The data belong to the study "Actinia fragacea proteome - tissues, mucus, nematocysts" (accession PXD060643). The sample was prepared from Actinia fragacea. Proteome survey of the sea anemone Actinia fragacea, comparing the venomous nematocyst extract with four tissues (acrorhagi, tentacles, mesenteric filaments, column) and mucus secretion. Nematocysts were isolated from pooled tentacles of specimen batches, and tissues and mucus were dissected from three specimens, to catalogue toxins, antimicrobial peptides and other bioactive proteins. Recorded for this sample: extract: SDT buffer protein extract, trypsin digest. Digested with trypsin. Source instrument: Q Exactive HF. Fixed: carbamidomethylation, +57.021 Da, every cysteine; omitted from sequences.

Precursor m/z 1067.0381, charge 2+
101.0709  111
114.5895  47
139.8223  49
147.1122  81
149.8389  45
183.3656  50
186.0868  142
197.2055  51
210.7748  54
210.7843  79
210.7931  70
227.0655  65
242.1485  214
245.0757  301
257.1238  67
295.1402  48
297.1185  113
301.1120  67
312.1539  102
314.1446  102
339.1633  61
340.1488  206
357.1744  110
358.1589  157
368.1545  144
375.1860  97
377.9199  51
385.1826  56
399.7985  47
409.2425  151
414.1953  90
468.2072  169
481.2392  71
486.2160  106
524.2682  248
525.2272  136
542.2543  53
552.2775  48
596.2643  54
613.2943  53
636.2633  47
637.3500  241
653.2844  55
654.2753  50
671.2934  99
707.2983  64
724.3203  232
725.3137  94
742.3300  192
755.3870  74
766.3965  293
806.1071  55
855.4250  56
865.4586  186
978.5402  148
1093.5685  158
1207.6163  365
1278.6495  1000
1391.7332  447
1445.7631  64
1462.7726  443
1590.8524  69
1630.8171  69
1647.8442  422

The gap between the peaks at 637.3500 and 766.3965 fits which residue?
Here the gap is 129.0465, a match for glutamate (E) with its residue mass of 129.0426.

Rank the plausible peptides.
{"EDLQGQAIANDIVELDYVK": "99%"}

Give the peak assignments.
147.1122	y1
409.2425	y3
524.2682	y4
637.3500	y5
766.3965	y6
865.4586	y7
978.5402	y8
1093.5685	y9
1207.6163	y10
1278.6495	y11
1391.7332	y12
1462.7726	y13
1647.8442	y15
245.0757	b2
358.1589	b3
486.2160	b4
671.2934	b6
742.3300	b7
855.4250	b8
1445.7631	y13-NH3
1630.8171	y15-NH3
227.0655	b2-H2O
340.1488	b3-H2O
468.2072	b4-H2O
525.2272	b5-H2O
653.2844	b6-H2O
654.2753	b6-NH3
724.3203	b7-H2O
725.3137	b7-NH3
186.0868	int. QG
242.1485	int. LQ
257.1238	int. GQA
301.1120	int. AND
314.1446	int. QGQ
357.1744	int. DLQ
385.1826	int. QGQA
414.1953	int. DLQG
101.0709	Q immonium

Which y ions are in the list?
y1, y3, y4, y5, y6, y7, y8, y9, y10, y11, y12, y13 and y15.

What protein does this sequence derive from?
Uncharacterized protein LOC116290932 (LOC116290932, A0A6P8HBW4, Actinia tenebrosa), residues 222 to 240.

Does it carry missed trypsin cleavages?
Count: 0.

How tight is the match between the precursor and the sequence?
-1.0 ppm, based on a calculated m/z of 1067.0391.